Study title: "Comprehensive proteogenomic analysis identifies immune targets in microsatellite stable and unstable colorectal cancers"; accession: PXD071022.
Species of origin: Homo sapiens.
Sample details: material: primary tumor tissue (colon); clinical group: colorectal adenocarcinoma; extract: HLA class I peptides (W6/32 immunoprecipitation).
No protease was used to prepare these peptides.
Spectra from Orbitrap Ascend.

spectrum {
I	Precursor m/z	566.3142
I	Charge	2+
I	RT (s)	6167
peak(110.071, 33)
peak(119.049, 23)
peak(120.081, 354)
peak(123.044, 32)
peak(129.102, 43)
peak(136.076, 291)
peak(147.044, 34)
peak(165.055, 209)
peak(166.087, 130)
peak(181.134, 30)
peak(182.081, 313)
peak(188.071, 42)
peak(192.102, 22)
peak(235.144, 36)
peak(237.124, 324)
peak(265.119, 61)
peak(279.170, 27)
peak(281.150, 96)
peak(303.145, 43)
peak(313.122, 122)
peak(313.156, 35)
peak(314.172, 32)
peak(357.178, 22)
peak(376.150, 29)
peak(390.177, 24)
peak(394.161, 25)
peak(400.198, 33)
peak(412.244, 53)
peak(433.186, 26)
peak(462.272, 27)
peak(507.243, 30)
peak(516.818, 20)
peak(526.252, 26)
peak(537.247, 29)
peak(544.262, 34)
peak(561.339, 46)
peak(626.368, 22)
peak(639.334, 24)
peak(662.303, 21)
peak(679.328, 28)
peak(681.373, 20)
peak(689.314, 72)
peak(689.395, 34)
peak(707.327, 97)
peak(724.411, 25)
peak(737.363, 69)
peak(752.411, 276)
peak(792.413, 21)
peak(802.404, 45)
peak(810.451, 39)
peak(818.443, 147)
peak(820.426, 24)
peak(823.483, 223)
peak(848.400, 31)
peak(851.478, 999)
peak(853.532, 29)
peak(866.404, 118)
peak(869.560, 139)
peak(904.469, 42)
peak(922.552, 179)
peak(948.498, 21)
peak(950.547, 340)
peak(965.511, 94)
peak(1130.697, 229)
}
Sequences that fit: {"TYRLFAVVY": 0.99}
Modified residues: none
Chemical formula: C56H82N12O13
Theoretical neutral mass: 1130.6124 Da
Precursor mass error: +1.3 ppm
Matched intensity: 57%
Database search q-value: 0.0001
Protein: Ubiquitin carboxyl-terminal hydrolase 10 (USP10, Q14694)
Protein positions: 731-739
Protein's organism: Homo sapiens
Precursor neutral mass: 1130.614 Da
Labelled peaks: b7 = 851.478, immonium F = 120.081, b8 = 950.547, a2 = 237.124, y1 = 182.081, immonium Y = 136.076, b6 = 752.411, a7 = 823.483, a8 = 922.552, y2 = 281.150, b2 = 265.119, a6 = 724.411, b5 = 681.373
Likely co-fragmented peptide: TYESIFSHF [z=2] - y1 = 166.087, y2 = 303.145, y3 = 390.177, b3 = 394.161, y4 = 537.247, y6 = 737.363, y7 = 866.404